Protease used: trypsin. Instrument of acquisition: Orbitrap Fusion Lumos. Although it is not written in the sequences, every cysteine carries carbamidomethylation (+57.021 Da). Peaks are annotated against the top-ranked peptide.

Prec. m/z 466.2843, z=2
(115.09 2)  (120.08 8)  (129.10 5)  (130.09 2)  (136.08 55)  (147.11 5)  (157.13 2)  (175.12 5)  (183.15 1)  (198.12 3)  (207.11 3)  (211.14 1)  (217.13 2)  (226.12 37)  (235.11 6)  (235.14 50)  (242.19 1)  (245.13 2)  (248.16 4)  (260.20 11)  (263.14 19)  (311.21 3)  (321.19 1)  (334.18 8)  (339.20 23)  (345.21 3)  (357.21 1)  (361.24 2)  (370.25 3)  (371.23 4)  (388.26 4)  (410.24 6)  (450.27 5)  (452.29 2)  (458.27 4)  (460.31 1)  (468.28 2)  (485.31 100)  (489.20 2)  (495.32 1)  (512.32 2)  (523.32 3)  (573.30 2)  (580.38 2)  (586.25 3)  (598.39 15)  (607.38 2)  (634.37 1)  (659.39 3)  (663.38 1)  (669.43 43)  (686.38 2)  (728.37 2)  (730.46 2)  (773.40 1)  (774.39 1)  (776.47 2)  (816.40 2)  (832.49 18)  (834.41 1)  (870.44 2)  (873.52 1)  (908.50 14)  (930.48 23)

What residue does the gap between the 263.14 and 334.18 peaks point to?
Measured gap 71.04 versus residue mass 71.04: a match to alanine (A).

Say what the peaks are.
y1 +K (147.11); y2 +I (260.20); y3 +Q (388.26); y4 +P (485.31); y5 +L (598.39); y6 +A (669.43); y7 +Y (832.49); b2 +VY (263.14); b3 +A (334.18); y1-H2O (129.10); y1-NH3 (130.09); y2-H2O (242.19); y3-H2O (370.25); y3-NH3 (371.23); y4-NH3 (468.28); b2-H2O (245.13); a2 (235.14); int(LP-CO) (183.15); int(PQ-CO) (198.12); int(YA-CO) (207.11); int(LP) (211.14); int(PQ) (226.12); int(YA) (235.11); int(LPQ) (339.20); int(ALPQ) (410.24); int(LPQI) (452.29); Imm-Y (136.08)

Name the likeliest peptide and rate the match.
  VYALPQIK | 0.99